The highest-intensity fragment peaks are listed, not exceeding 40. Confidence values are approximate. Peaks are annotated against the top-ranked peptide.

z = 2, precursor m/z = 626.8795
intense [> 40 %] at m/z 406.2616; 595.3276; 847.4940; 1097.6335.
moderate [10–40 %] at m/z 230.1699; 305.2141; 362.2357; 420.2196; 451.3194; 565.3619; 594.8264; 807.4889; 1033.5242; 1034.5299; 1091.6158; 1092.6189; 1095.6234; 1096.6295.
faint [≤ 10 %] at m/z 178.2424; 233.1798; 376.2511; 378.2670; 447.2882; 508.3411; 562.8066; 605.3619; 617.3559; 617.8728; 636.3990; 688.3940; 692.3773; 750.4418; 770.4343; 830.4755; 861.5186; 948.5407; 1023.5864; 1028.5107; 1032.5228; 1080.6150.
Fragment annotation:
intact tag 305.2141
a1 378.2670
b1 406.2616
y1 451.3194
y2 508.3411
y3 565.3619
b3 617.3559
prec-H2O++ 617.8728
y4 636.3990
b4 688.3940
y5 750.4418
y6-NH3 830.4755
y6 847.4940
Best match: [TMTpro]-TPNAGGK[TMTpro]
Conf.: 99%
Alternatives: none in contention
Modified residues: a TMTpro tag on the N-terminus and a TMTpro tag on K7
Elemental formula: C42[13C]14H95N11[15N]4O16
Precursor error: +1.0 ppm
Explained intensity: 31%
Bond coverage: 6 of 6
Protein match: Zinc finger CCCH domain-containing protein 4 (ZC3H4, Q9UPT8)
Residues: 1153-1159
Taxon: Homo sapiens
Neutral mass: 1251.744 Da
Order taken from the database: none

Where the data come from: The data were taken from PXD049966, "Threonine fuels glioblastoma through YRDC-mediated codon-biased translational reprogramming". Biological source: Homo sapiens. Conditions of this sample: strain: GSC456; material: glioblastoma stem cells; health: glioblastoma; fraction: 04. Digested with trypsin. Setup: Orbitrap Fusion Lumos, HCD.